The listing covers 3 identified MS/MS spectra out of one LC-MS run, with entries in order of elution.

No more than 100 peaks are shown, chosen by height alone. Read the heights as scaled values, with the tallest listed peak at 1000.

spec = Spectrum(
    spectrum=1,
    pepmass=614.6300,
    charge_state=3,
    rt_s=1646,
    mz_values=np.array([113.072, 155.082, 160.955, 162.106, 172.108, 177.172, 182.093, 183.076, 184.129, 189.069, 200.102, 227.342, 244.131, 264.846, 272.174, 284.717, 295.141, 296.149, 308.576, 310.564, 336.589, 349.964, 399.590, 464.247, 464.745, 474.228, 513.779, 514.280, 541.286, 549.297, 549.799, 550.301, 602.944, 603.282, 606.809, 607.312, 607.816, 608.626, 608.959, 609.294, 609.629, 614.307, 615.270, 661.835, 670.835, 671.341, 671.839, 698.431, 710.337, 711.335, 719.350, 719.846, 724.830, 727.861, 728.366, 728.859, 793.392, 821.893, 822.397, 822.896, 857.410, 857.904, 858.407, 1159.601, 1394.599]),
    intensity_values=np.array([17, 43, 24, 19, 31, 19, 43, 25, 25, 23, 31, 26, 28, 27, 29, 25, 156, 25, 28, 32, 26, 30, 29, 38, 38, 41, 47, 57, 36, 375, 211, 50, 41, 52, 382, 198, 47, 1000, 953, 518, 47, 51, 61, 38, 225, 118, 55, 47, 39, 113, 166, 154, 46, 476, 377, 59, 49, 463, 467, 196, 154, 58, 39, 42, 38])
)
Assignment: QAGMNQDAVQNERQPR 99%
Mods: none; Chemical formula: C72H120N28O27S; Precursor error: +4.5 ppm
Marked peaks: 172.11 is a(2), 182.09 is b(2)-H2O, 183.08 is b(2)-NH3, 189.07 is int GM, 200.10 is b(2), 272.17 is y(2), 464.25 is y(7)++, 464.75 is y(7)++ 13C, 513.78 is y(8)++, 514.28 is y(8)++ 13C, 549.30 is y(9)++, 549.80 is y(9)++ 13C, 550.30 is y(9)++ 13C2, 606.81 is y(10)++, 607.31 is y(10)++ 13C, 607.82 is y(10)++ 13C2, 608.63 is precursor-H2O+++, 608.96 is precursor-H2O+++ 13C, 609.29 is precursor-H2O+++ 13C2, 609.63 is precursor-H2O+++ 13C3, 661.84 is y(11)-H2O++, 670.84 is y(11)++, 671.34 is y(11)++ 13C, 671.84 is y(11)++ 13C2, 719.35 is y(12)-NH3++, 719.85 is y(12)-NH3++ 13C, 727.86 is y(12)++, 728.37 is y(12)++ 13C, 793.39 is y(13)++, 821.89 is y(14)++, 822.40 is y(14)++ 13C, 822.90 is y(14)++ 13C2, 857.41 is y(15)++, 857.90 is y(15)++ 13C, 858.41 is y(15)++ 13C2

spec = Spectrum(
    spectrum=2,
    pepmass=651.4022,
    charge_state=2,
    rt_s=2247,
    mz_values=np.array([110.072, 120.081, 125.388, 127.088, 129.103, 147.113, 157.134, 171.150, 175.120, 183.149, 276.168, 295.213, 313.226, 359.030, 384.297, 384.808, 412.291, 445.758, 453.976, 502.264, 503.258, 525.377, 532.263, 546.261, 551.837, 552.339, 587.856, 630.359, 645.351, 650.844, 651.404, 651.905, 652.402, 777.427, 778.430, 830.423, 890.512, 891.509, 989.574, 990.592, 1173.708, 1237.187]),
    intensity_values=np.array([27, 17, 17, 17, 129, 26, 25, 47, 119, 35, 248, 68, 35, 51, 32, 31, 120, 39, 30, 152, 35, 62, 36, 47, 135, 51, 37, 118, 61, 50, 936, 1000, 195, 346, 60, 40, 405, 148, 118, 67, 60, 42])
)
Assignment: KALVLFKPETR 99%
Mods: none; Chemical formula: C61H104N16O15; Precursor error: +2.4 ppm
Marked peaks: 120.08 is Imm-F, 175.12 is y(1), 276.17 is y(2), 295.21 is b(3)-H2O, 313.23 is b(3), 384.30 is a(4), 412.29 is b(4), 445.76 is y(7)++, 502.26 is y(4), 525.38 is b(5), 551.84 is y(9)++, 552.34 is y(9)++ 13C, 630.36 is y(5), 651.40 is precursor++, 651.91 is precursor++ 13C, 652.40 is precursor++ 13C2, 777.43 is y(6), 778.43 is y(6) 13C, 890.51 is y(7), 891.51 is y(7) 13C, 989.57 is y(8), 1173.71 is y(10)

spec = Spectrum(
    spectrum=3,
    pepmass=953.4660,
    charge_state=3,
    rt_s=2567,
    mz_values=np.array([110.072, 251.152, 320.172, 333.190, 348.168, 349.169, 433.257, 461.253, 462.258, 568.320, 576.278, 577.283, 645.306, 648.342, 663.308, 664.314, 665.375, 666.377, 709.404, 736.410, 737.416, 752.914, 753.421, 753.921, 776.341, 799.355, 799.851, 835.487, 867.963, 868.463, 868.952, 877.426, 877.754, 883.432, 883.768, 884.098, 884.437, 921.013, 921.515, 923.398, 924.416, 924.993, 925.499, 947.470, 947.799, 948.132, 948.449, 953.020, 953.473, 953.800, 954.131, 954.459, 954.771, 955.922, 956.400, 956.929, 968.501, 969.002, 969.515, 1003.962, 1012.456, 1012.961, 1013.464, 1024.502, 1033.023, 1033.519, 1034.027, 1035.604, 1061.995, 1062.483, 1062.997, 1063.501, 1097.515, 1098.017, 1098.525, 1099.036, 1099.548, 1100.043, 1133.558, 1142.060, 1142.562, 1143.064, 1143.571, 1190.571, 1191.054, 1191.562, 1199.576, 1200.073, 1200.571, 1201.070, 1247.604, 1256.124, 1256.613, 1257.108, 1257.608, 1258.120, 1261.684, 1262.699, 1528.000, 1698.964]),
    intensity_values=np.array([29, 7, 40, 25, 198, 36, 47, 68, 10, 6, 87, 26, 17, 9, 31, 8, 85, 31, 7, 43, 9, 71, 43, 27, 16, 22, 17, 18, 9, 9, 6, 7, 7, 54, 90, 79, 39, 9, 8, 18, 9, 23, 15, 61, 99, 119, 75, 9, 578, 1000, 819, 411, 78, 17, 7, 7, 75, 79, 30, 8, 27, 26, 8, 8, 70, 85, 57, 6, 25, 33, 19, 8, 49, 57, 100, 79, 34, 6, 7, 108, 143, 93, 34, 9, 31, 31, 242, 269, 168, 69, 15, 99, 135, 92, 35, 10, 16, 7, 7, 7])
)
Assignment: [-17.0265]-QVHLDSMESNTESRPESLVAPPAPAGR 99%
Mods: cyclisation to pyroglutamate on the N-terminus; Chemical formula: C120H192N36O43S; Precursor error: +3.4 ppm
Marked peaks: 110.07 is Imm-H, 251.15 is int HL, 320.17 is a(3), 333.19 is y(7)++, 348.17 is b(3), 349.17 is b(3) 13C, 433.26 is a(4), 461.25 is b(4), 462.26 is b(4) 13C, 568.32 is y(6), 576.28 is b(5), 577.28 is b(5) 13C, 645.31 is b(6)-H2O, 648.34 is y(7)-NH3, 663.31 is b(6), 664.31 is b(6) 13C, 665.38 is y(7), 666.38 is y(7) 13C, 709.40 is y(14)++, 736.41 is y(8), 737.42 is y(8) 13C, 752.91 is y(15)++, 753.42 is y(15)++ 13C, 753.92 is y(15)++ 13C2, 776.34 is b(7)-H2O, 799.36 is b(14)++, 799.85 is b(14)++ 13C, 835.49 is y(9), 867.96 is y(17)++, 868.46 is y(17)++ 13C, 883.43 is y(25)+++, 883.77 is y(25)+++ 13C, 884.10 is y(25)+++ 13C2, 884.44 is y(25)+++ 13C3, 923.40 is b(8), 924.99 is y(18)++, 925.50 is y(18)++ 13C, 947.47 is precursor-H2O+++, 947.80 is precursor-H2O+++ 13C, 948.13 is precursor-H2O+++ 13C2, 953.47 is precursor+++, 953.80 is precursor+++ 13C, 954.13 is precursor+++ 13C2, 954.46 is precursor+++ 13C3, 955.92 is b(17)++, 968.50 is y(19)++, 969.00 is y(19)++ 13C, 1003.96 is b(18)-NH3++, 1012.46 is b(18)++, 1012.96 is b(18)++ 13C, 1013.46 is b(18)++ 13C2, 1024.50 is y(20)-NH3++, 1033.02 is y(20)++, 1033.52 is y(20)++ 13C, 1034.03 is y(20)++ 13C2, 1035.60 is y(11), 1062.00 is b(19)++, 1097.52 is b(20)++, 1098.02 is b(20)++ 13C, 1098.53 is y(21)++, 1133.56 is y(22)-NH3++, 1142.06 is y(22)++, 1142.56 is y(22)++ 13C, 1143.06 is y(22)++ 13C2, 1143.57 is y(22)++ 13C3, 1190.57 is y(23)-H2O++, 1191.05 is y(23)-NH3++, 1191.56 is y(23)-NH3++ 13C, 1199.58 is y(23)++, 1200.07 is y(23)++ 13C, 1200.57 is y(23)++ 13C2, 1201.07 is y(23)++ 13C3, 1247.60 is y(24)-NH3++, 1256.12 is y(24)++, 1261.68 is y(13)

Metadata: The sample comes from Homo sapiens. The technique used to fragment the peptides was HCD.